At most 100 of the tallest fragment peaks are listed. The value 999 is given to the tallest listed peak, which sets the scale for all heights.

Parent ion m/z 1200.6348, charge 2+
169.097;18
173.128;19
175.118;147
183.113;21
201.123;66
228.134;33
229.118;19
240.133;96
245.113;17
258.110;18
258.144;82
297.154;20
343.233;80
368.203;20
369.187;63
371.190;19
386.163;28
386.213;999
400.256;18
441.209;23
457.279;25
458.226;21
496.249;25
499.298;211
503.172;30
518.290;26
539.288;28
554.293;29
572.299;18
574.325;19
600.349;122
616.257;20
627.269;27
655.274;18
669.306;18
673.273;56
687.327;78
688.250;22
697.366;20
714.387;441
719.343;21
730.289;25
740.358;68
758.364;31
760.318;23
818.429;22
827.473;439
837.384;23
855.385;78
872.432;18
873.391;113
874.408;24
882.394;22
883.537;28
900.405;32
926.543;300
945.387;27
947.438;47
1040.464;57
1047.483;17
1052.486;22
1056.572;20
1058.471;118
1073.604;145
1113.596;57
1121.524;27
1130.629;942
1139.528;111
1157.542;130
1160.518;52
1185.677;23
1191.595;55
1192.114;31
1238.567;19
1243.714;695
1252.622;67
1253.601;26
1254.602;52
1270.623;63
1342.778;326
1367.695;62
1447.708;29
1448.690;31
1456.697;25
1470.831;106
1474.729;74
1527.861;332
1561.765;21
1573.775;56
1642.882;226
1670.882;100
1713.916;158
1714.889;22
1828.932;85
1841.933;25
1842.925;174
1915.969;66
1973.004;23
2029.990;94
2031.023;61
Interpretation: LSGLGGSDADGRVVGFVINSLPNR
Estimated confidence: 0.99
Modified residues: none
Theoretical neutral mass: 2399.2557 Da
Precursor mass error: -0.3 ppm
Bond coverage: 14 of 23
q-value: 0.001
Stretches of unproven order: L1-S2, R12-S20
Peak labels: 173.128 [a2] | 175.118 [y1] | 183.113 [b2-H2O] | 201.123 [b2] | 228.134 [int. GLG] | 240.133 [b3-H2O] | 258.144 [b3] | 368.203 [y3-H2O] | 369.187 [y3-NH3] | 386.213 [y3] | 499.298 [y4] | 554.293 [b7-H2O] | 572.299 [b7] | 669.306 [b8-H2O] | 687.327 [b8] | 740.358 [b9-H2O] | 758.364 [b9] | 855.385 [b10-H2O] | 873.391 [b10] | 1056.572 [b22++] | 1113.596 [b23++] | 1192.114 [p-NH3++] | 1470.831 [y13] | 1527.861 [y14] | 1642.882 [y15] | 1713.916 [y16] | 1828.932 [y17] | 1915.969 [y18] | 1973.004 [y19] | 2029.990 [y20]

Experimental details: Sample organism: Phormidium sp. OSCR. Sample conditions: material: cell pellet; treatment: 13C-bicarbonate (2% 13C); setting: stirred photobioreactor, 16:8 h light:dark. The protein sample was treated with trypsin for digestion. Fragmentation was carried out by HCD, with Q Exactive as the instrument.